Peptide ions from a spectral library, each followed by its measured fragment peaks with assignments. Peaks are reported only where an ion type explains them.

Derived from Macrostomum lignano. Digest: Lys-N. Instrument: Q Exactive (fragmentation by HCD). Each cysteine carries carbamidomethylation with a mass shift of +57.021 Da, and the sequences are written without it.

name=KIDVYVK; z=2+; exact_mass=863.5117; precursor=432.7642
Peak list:
101.108|5(a1) 129.103|100(y1-H2O)
130.087|27(y1-NH3) 136.076|33(immonium Y)
147.113|32(y1) 187.108|3(internal DV-CO)
201.124|2(internal ID-CO) 214.192|4(a2)
215.103|6(internal DV) 224.176|3(b2-H2O)
225.160|3(b2-NH3) 228.171|4(y2-H2O)
229.119|4(internal ID) 235.144|6(internal VY-CO)
242.187|3(b2) 246.182|17(y2)
263.139|7(internal VY) 328.187|13(internal IDV)
329.219|2(a3) 339.203|2(b3-H2O)
340.187|5(b3-NH3) 357.214|4(b3)
378.167|20(internal DVY) 409.245|11(y3)
424.251|8(precursor-NH3^2+) 428.287|3(a4)
439.256|7(b4-NH3) 456.282|6(b4)
477.235|4(internal DVYV) 491.251|6(internal IDVY)
508.314|9(y4) 591.352|5(a5)
602.320|4(b5-NH3) 619.347|6(b5)
623.341|20(y5) 736.425|17(y6)
$$$$
Confidence: very high

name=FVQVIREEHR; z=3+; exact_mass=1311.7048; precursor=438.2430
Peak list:
101.072|5(immonium Q) 102.056|2(immonium E)
110.072|9(immonium H) 112.087|3(immonium R-NH3)
120.081|100(immonium F) 157.109|2(y1-H2O)
158.093|3(y1-NH3) 175.119|28(y1)
200.140|5(internal VQ-CO) 219.150|38(a2)
228.135|5(internal VQ) 247.144|4(b2)
294.167|1(y2-H2O) 295.153|1(y2-NH3)
312.178|19(y2) 363.686|1(y5^2+)
420.228|3(y6^2+) 441.221|2(y3)
469.763|9(y7^2+) 524.787|7(y8-H2O^2+)
525.281|11(y8-NH3^2+) 533.792|45(y8^2+)
570.262|3(y4) 583.326|16(y9^2+)
709.338|2(y5-NH3) 822.423|3(y6-NH3)
921.494|1(y7-NH3)
$$$$
Confidence: very high